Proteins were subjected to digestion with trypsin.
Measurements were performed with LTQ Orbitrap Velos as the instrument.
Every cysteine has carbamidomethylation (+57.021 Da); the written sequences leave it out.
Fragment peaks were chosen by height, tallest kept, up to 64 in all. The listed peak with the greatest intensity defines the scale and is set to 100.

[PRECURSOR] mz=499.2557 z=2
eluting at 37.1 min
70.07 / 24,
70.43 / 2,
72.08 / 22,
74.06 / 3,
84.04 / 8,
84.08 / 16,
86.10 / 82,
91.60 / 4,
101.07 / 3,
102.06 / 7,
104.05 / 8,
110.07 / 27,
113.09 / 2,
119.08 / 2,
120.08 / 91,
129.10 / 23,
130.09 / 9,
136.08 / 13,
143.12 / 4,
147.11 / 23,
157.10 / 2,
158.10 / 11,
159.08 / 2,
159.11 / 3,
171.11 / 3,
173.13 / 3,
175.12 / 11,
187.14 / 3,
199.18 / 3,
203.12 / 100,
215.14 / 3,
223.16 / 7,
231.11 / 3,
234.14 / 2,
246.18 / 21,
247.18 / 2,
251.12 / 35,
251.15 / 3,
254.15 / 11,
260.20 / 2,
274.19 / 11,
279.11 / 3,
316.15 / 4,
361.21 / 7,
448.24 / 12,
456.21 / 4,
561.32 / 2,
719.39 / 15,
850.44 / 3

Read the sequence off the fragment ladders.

The 2+ precursor at m/z 499.2557 corresponds to a neutral mass of 996.497 Da.

Beginning at water plus a proton (19.018), read the y ions from the C-terminus:
y1 147.11: +128.09 = K
y2 246.18: +99.07 = V
y3 361.21: +115.03 = D
y4 448.24: +87.03 = S
y5 561.32: +113.08 = L/I
y7 719.39: +158.07 = a gap that could be A + S, or G + T
y8 850.44: +131.05 = M
Last y -> MH+ (whole peptide): 147.06 = F

So far the sequence reads FM<gap 158.07>LSDVK, with masses in place of the unread parts. Mass does not tell L from I, so L stands for either.

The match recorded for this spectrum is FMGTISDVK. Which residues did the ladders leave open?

- GT: calculated 158.069, observed 158.07
Peptide mass: 996.495 Da (calculated).

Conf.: high, 99%
Explained peaks: 72.08 [imm. V], 74.06 [imm. T], 84.08 [imm. K-NH3], 86.10 [imm. L/I], 104.05 [imm. M], 120.08 [imm. F], 129.10 [y1-H2O], 130.09 [y1-NH3], 147.11 [y1], 159.08 [int(GT)], 187.14 [int(TI-CO)], 215.14 [int(TI)], 246.18 [y2], 251.12 [a2], 279.11 [b2], 316.15 [int(ISD)], 361.21 [y3], 448.24 [y4], 561.32 [y5], 719.39 [y7], 850.44 [y8]